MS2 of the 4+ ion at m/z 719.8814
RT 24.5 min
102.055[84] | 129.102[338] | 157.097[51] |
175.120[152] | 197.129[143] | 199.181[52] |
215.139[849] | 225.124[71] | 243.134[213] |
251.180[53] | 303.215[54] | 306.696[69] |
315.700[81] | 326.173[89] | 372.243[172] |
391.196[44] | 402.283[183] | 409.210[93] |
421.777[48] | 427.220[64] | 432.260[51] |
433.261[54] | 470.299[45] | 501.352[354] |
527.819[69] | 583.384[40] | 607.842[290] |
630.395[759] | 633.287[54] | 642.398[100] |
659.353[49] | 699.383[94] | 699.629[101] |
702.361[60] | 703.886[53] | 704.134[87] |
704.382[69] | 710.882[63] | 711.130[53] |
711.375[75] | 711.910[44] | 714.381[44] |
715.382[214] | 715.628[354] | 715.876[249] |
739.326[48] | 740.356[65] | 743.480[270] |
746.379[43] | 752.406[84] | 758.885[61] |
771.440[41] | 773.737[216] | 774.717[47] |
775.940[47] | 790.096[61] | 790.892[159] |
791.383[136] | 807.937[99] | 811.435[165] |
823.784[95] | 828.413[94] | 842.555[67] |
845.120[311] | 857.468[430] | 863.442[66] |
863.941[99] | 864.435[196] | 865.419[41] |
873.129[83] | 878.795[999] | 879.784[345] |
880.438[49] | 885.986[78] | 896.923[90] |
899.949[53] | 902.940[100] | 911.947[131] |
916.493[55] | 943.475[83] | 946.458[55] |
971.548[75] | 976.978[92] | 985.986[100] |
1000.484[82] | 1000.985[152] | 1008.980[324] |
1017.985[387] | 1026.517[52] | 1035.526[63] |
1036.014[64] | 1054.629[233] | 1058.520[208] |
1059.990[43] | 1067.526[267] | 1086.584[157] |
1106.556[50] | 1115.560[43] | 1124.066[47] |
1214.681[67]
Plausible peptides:
1. EITTIYRNDGVAM[Oxidation]RADPDVIEVVKR, probability 0.99
PTMs: oxidation on M13
Formula: C123H206N36O41S
Explained intensity: 67%
Cleavages seen: 16 of 24
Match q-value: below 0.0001
Organism: Methanococcus maripaludis
Order not fixed by the main ion series: Y6-D9, A12-D16, P17-D18
Fragment ions: 175.120: y1 | 303.215: y2 | 402.283: y3 | 501.352: y4 | 251.180: y4^2+ | 630.395: y5 | 315.700: y5^2+ | 743.480: y6 | 372.243: y6^2+ | 842.555: y7 | 421.777: y7^2+ | 1054.629: y9 | 527.819: y9^2+ | 807.937: y14^2+ | 857.468: y15^2+ | 885.986: y16^2+ | 773.737: y20^3+ | 811.435: y21^3+ | 845.120: y22^3+ | 878.795: y23^3+ | 659.353: y23^4+ | 916.493: y24^3+ | 243.134: b2 | 1106.556: b9 | 911.947: b16^2+ | 1017.985: b18^2+ | 1067.526: b19^2+ | 1124.066: b20^2+ | 306.696: y5-H2O^2+ | 775.940: y14-CH4SO^2+ | 225.124: b2-H2O | 326.173: b3-H2O | 427.220: b4-H2O | 902.940: b16-H2O^2+ | 1008.980: b18-H2O^2+ | 1058.520: b19-H2O^2+ | 1115.560: b20-NH3^2+ | 102.055: a1 | 215.139: a2 | 703.886: parent-CH4SO^4+ | 715.382: parent-H2O^4+ | 715.628: parent-NH3^4+ | 129.102: internal GV-CO | 157.097: internal GV | 704.134: parent-CH4SO^4+ isotope | 704.382: parent-CH4SO^4+ 2nd isotope | 715.876: parent-NH3^4+ isotope

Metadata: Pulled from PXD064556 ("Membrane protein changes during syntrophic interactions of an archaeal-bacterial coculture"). Species listed for the study: Nitratidesulfovibrio vulgaris str. Hildenborough and Methanococcus maripaludis S2. Recorded for this sample: treatment: monoculture; material: whole cells; medium: CCMA medium, anaerobic, 37 °C; time: stationary phase. Proteolytic enzyme: trypsin. The peptide ions were fragmented by HCD; the mass spectrometer was Orbitrap Exploris 480.